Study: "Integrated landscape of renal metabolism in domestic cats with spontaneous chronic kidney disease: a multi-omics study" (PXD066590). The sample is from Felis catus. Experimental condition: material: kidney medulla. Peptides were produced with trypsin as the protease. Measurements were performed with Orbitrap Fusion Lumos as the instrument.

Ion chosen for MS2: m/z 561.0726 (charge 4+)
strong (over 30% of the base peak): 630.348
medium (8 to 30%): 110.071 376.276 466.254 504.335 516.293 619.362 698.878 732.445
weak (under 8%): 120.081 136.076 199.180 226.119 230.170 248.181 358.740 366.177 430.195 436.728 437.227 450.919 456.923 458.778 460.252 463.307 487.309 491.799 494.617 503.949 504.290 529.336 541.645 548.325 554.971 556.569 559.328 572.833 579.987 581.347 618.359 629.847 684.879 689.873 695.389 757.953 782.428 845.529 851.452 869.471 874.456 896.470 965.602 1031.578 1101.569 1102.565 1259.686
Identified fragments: 110.071 = imm H, 230.170 = whole tag, 358.740 = b2++, 366.177 = LDH internal, 376.276 = y1, 458.778 = b4++, 466.254 = b8+++, 487.309 = y2-NH3, 491.799 = y6++, 503.949 = b9+++, 504.335 = y2, 516.293 = b5++, 541.645 = b10+++, 556.569 = parent-H2O++++, 572.833 = b6++, 579.987 = b11+++, 619.362 = y3, 630.348 = b7++, 689.873 = b8-H2O++, 698.878 = b8++, 732.445 = y4, 845.529 = y5, 869.471 = b11++, 1031.578 = b5, 1259.686 = b7
Best hit: (+229.16)-K(+229.16)EAEDLDHLIDQK(+229.16)
Assignment confidence: almost certain, 99%
Alternative assignments: none found
Mods: a TMT 6/10/11-plex tag on the N-terminus, a TMT 6/10/11-plex tag on K1 and a TMT 6/10/11-plex tag on K13
Molecular formula: C90[13C]12H168N21[15N]3O31
Intensity explained: 82%
Cleavages seen: 10 of 12
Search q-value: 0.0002
Taxon: Felis catus
Measured neutral mass: 2240.261 Da
Residues whose order the peaks leave open: K1-E2, A3-E4